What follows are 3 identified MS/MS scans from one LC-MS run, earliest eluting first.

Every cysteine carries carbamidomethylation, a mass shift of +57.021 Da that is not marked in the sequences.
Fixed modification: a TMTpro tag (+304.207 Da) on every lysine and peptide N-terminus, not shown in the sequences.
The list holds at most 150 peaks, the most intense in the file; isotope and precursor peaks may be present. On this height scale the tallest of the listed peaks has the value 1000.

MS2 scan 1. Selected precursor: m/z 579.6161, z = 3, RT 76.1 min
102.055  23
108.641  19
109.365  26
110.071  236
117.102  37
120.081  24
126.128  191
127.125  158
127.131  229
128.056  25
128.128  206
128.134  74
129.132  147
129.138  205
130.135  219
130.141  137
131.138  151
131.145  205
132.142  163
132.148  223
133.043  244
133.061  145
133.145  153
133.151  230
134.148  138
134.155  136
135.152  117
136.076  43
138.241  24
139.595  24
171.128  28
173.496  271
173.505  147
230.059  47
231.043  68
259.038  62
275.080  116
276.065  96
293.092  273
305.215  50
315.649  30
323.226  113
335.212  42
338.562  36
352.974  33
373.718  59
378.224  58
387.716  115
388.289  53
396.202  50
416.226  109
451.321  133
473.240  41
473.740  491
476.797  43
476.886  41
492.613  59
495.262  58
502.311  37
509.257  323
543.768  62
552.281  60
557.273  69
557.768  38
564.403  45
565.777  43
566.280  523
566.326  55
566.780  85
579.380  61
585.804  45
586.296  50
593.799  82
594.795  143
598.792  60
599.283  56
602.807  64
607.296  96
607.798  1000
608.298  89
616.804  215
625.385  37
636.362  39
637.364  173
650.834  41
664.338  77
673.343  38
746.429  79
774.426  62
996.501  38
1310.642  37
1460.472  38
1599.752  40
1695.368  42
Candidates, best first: {"FNAHGDANTIVCN": "99%"}
Precursor mass error: -0.5 ppm
Order not fixed by the main ion series: F1-N2, C12-N13
Fragment annotation: y(2) 293.092 | b(2) 566.326 | b(3) 637.364 | b(4) 774.426 | b(4)²⁺ 387.716 | b(5)²⁺ 416.226 | b(6)²⁺ 473.740 | b(7)²⁺ 509.257 | b(8)²⁺ 566.280 | b(9)²⁺ 616.804 | b(10)²⁺ 673.343 | y(2)-H2O 275.080 | y(2)-NH3 276.065 | b(8)-H2O²⁺ 557.273 | b(8)-NH3²⁺ 557.768 | b(9)-H2O²⁺ 607.798 | b(10)-H2O²⁺ 664.338 | a(4) 746.429 | imm H 110.071 | imm F 120.081 | imm C(cam) 133.043 | cleaved tag 305.215 | tag reporter 126.128 | tag reporter 127.125 | tag reporter 127.131 | tag reporter 128.128 | tag reporter 128.134 | tag reporter 129.132 | tag reporter 129.138 | tag reporter 130.135 | tag reporter 130.141 | tag reporter 131.138 | tag reporter 131.145 | tag reporter 132.142 | tag reporter 132.148 | tag reporter 133.145 | tag reporter 133.151 | tag reporter 134.148 | tag reporter 134.155 | tag reporter 135.152 | b(8)²⁺+i 566.780 | b(9)-H2O²⁺+i 608.298

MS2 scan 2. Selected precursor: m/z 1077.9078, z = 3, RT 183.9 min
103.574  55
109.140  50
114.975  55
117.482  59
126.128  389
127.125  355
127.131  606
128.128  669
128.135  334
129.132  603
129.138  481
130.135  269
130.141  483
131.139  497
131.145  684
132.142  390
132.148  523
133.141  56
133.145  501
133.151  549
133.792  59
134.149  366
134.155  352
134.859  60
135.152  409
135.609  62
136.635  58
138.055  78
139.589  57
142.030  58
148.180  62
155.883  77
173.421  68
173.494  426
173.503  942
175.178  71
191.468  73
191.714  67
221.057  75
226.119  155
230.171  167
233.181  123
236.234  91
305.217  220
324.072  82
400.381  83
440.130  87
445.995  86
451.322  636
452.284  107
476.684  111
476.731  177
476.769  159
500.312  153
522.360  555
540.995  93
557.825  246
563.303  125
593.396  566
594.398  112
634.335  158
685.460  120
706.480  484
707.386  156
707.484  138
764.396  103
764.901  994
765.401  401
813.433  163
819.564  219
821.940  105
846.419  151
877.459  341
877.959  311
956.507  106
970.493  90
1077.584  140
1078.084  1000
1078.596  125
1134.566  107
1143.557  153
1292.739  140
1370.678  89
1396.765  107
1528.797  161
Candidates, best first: {"FKDDANNDPQWSEEQLIAAK": "99%"}
Precursor mass error: -0.4 ppm
Order not fixed by the main ion series: K2-D3, A5-N7, S12-Q15
Fragment annotation: y(1) 451.322 | y(2) 522.360 | y(3) 593.396 | y(4) 706.480 | y(5) 819.564 | y(9) 1292.739 | b(1) 452.284 | b(3)²⁺ 500.312 | b(4)²⁺ 557.825 | b(7)²⁺ 707.386 | b(8) 1528.797 | b(8)²⁺ 764.901 | b(9)²⁺ 813.433 | b(10)²⁺ 877.459 | b(11)²⁺ 970.493 | int PQ 226.119 | cleaved tag 305.217 | tag reporter 126.128 | tag reporter 127.125 | tag reporter 127.131 | tag reporter 128.128 | tag reporter 128.135 | tag reporter 129.132 | tag reporter 129.138 | tag reporter 130.135 | tag reporter 130.141 | tag reporter 131.139 | tag reporter 131.145 | tag reporter 132.142 | tag reporter 132.148 | tag reporter 133.141 | tag reporter 133.145 | tag reporter 133.151 | tag reporter 134.149 | tag reporter 134.155 | tag reporter 135.152 | y(3)+i 594.398 | y(4)+i 707.484 | b(8)²⁺+i 765.401 | b(10)²⁺+i 877.959

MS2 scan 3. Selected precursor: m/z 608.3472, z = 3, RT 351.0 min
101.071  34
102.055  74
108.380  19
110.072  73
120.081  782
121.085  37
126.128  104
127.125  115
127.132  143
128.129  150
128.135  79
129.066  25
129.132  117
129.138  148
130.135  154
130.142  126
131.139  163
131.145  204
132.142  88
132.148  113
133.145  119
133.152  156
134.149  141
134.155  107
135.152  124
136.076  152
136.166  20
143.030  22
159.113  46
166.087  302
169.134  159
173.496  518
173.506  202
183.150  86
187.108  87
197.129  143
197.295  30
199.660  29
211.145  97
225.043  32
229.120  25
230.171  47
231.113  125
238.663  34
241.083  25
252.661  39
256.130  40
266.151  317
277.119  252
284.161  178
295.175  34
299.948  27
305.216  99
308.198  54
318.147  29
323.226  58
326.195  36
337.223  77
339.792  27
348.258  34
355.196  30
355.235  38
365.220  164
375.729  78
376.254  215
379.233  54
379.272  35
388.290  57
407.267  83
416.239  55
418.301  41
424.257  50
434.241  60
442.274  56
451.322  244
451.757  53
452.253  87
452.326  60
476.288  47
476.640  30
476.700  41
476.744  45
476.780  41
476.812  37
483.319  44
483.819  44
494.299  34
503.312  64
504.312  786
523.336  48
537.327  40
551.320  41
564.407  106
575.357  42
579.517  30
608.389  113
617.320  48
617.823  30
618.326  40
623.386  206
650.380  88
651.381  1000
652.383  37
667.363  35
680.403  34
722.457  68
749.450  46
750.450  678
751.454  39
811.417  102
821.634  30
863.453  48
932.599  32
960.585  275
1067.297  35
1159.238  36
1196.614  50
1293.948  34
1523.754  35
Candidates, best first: {"AQFVPLPVSVSVEF": "90%"}
Precursor mass error: -0.2 ppm
Order not fixed by the main ion series: P5-L6, P7-E13
Fragment annotation: y(1) 166.087 | y(8) 863.453 | b(1) 376.254 | b(2) 504.312 | b(3) 651.381 | b(4) 750.450 | b(6) 960.585 | y(2)-H2O 277.119 | a(1) 348.258 | a(3) 623.386 | a(4) 722.457 | int VS-CO 159.113 | int VP-CO 169.134 | int PL-CO 183.150 | int VS 187.108 | int VP 197.129 | int PL 211.145 | int VE 229.120 | int PVS-H2O 266.151 | int PVS 284.161 | int PLP 308.198 | int VPLP 407.267 | int PLPVS 494.299 | imm Q 101.071 | imm E 102.055 | imm F 120.081 | cleaved tag 305.216 | tag reporter 126.128 | tag reporter 127.125 | tag reporter 127.132 | tag reporter 128.129 | tag reporter 128.135 | tag reporter 129.132 | tag reporter 129.138 | tag reporter 130.135 | tag reporter 130.142 | tag reporter 131.139 | tag reporter 131.145 | tag reporter 132.142 | tag reporter 132.148 | tag reporter 133.145 | tag reporter 133.152 | tag reporter 134.149 | tag reporter 134.155 | tag reporter 135.152 | imm F+i 121.085 | b(3)+i 652.383 | b(4)+i 751.454

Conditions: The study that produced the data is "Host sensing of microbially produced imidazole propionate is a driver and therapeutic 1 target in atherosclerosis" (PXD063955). organism=Mus musculus. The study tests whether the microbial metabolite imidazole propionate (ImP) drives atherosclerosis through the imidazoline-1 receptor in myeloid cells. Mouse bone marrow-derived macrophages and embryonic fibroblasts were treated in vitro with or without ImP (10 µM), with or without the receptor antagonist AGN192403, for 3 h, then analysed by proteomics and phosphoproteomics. Protease used: trypsin. The instrument in this experiment was Orbitrap Fusion; ions were fragmented by HCD.